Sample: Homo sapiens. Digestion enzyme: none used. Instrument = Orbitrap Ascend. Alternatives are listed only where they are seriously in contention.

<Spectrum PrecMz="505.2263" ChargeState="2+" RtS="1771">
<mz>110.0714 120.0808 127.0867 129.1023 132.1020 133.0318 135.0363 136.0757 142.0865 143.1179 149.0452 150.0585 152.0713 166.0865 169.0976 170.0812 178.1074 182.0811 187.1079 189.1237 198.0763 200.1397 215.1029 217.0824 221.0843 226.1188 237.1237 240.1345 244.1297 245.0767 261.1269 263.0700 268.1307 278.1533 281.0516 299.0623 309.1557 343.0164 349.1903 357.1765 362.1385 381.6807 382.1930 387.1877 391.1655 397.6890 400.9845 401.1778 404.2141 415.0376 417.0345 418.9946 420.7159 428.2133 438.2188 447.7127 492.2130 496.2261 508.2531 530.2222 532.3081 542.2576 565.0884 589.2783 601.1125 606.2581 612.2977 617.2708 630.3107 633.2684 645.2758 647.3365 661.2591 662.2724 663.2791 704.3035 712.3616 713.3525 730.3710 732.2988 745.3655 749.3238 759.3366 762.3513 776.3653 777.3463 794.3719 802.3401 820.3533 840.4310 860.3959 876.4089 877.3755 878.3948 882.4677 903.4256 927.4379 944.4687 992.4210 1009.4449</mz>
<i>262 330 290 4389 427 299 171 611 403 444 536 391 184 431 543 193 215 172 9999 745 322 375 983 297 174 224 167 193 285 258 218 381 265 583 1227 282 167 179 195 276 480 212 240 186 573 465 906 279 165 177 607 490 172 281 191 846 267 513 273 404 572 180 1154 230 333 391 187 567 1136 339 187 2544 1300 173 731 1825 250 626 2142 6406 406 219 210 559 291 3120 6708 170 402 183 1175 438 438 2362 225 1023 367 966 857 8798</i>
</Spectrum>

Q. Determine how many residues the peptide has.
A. It contains 8 residues.

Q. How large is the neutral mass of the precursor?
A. 1008.438 Da, found by subtracting 1.00728 from the m/z and multiplying the difference by 2.

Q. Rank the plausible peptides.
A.
  DEREMAKM, firm, 99%

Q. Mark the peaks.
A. 150.06 y1 | 217.08 a2 | 245.08 b2 | 261.13 y2-NH3 | 278.15 y2 | 349.19 y3 | 401.18 b3 | 447.71 y7 2+ | 496.23 precursor-H2O 2+ | 530.22 b4 | 633.27 a5 | 661.26 b5 | 704.30 a6 | 732.30 b6 | 860.40 b7 | 876.41 y7-H2O | 1009.44 precursor
Likely also present: DVM(ox)DKTNGL, 2+, precursor 504.74. Ions: 132.10 y1 | 189.12 y2 | 215.10 b2 | 362.14 b3 | 404.21 y4 | 532.31 y5 | 647.34 y6 | 794.37 y7 | 820.35 b7 | 877.38 b8